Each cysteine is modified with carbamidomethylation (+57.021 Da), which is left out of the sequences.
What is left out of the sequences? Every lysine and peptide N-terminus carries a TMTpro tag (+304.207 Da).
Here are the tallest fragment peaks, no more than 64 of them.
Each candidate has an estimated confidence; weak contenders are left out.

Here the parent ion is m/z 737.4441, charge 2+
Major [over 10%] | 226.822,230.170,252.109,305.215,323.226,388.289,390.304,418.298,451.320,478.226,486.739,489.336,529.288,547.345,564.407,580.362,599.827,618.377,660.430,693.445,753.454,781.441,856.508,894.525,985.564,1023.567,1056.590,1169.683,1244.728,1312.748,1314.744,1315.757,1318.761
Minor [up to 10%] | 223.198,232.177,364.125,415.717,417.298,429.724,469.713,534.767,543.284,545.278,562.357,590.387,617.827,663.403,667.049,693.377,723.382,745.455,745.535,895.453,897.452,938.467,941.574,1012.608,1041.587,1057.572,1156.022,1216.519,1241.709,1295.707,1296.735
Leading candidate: LAEYLEK (0.99)
Modifications: only the fixed ones; Error: +0.0 ppm; Intensity explained: 46%; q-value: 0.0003; Species: Bdellovibrio bacteriovorus; Neutral mass: 1472.874 Da; Residues the ladder does not order: none
Peak labels:
- intact tag, 305.215
- a1, 390.304
- b1, 418.298
- y1, 451.320
- b2, 489.336
- y2-H2O, 562.357
- y2, 580.362
- a3, 590.387
- b3, 618.377
- y3, 693.445
- b4, 781.441
- y4, 856.508
- b5, 894.525
- b6, 1023.567
- y6, 1056.590

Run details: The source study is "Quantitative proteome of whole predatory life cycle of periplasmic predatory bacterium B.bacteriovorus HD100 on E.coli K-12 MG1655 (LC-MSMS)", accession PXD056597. The analysed material came from Bdellovibrio bacteriovorus HD100. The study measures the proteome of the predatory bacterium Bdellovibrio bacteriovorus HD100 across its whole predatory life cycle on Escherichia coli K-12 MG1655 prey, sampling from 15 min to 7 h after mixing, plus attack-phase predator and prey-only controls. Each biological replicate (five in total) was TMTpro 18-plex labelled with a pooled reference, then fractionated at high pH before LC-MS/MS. Experimental condition: strain: HD100 and K-12 MG1655; material: cell pellet; genotype: wild type; medium: Ca/HEPES buffer. Proteolysis: trypsin. Data acquired on Orbitrap Fusion Lumos.